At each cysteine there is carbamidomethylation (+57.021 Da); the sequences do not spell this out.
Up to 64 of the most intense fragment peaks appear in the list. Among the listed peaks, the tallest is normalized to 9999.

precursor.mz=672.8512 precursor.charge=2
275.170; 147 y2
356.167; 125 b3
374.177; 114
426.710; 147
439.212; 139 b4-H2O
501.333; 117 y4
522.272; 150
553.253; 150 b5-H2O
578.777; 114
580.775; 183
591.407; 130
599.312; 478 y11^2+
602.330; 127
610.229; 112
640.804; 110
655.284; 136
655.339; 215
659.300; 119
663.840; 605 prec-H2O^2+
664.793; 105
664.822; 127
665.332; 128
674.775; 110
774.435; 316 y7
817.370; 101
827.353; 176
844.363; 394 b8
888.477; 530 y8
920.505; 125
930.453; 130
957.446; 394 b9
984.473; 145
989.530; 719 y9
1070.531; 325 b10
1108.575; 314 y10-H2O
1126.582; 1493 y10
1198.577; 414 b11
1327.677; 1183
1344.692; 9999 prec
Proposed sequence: FAHTNSGELLQK (confident)
PTMs: none | Molecular formula: C59H93N17O19 | Monoisotopic mass: 1343.6834 Da | Precursor mass error: +3.3 ppm | Explained intensity: 81% | Bond coverage: 9 of 11 | Neutral mass: 1343.688 Da

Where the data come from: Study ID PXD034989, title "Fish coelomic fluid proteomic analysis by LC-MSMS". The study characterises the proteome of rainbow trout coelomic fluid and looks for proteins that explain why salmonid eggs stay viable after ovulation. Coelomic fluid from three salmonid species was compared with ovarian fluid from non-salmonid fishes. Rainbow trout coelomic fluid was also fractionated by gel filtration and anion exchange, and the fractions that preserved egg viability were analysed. The sample: organism: Oncorhynchus mykiss. The proteins had been digested by trypsin. The instrument was timsTOF Pro.